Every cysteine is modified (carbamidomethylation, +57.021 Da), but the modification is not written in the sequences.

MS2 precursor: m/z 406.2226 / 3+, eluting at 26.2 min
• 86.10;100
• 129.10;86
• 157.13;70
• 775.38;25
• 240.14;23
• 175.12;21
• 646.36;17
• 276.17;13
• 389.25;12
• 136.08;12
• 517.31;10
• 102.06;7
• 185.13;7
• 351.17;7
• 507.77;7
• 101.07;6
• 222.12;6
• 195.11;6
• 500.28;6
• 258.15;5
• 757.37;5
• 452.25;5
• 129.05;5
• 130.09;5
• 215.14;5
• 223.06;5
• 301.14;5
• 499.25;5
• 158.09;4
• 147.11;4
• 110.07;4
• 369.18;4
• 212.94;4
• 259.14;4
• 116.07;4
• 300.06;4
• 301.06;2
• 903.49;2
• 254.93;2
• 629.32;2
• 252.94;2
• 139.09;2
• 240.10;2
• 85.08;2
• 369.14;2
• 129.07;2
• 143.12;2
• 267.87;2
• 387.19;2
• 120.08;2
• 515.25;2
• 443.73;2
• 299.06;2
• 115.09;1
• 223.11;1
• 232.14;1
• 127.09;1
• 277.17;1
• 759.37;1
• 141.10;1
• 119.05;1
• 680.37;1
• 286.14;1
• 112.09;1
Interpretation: AIEKEEQLTR
P(correct): 99%
Chemical formula: C51H89N15O19 | Calculated monoisotopic mass: 1215.6459 Da | Share of listed intensity explained: 65% | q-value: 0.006 | Protein match: SET domain-containing protein (Tb09.211.1620, Q38DZ4) | Order taken from the database: A1-I2
Fragment matches: 86.10: imm. L/I | 101.07: imm. Q | 102.06: imm. E | 112.09: imm. R-NH3 | 157.13: a2 | 158.09: y1-NH3 | 175.12: y1 | 185.13: b2 | 215.14: internal LT | 240.14: internal EK-H2O | 258.15: internal EK | 259.14: y2-NH3 | 276.17: y2 | 369.18: internal EKE-H2O | 387.19: internal EKE | 389.25: y3 | 443.73: y7-NH3^2 | 452.25: y7^2 | 500.28: y4-NH3 | 507.77: y8-H2O^2 | 517.31: y4 | 629.32: y5-NH3 | 646.36: y5 | 757.37: y6-H2O | 775.38: y6 | 903.49: y7

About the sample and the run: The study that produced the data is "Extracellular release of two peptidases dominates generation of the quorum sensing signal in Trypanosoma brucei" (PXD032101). The sample is from Trypanosoma brucei. The study asks which peptidases bloodstream Trypanosoma brucei release, since these generate the oligopeptide quorum-sensing signal that drives stumpy-form differentiation. Proteins released into serum-free medium by slender forms, stumpy forms and stumpy forms 3 h or 6 h into differentiation were analysed in biological triplicate. Candidate peptidases were then tested by inducible overexpression and knockout in mouse infections. Sample details: material: culture supernatant (released proteins); medium: Creek's Minimal Medium without serum; time: stumpy form; extract: acetone-precipitated protein, in-gel trypsin digest. Peptides were generated by digestion with trypsin. Data were collected on Q Exactive.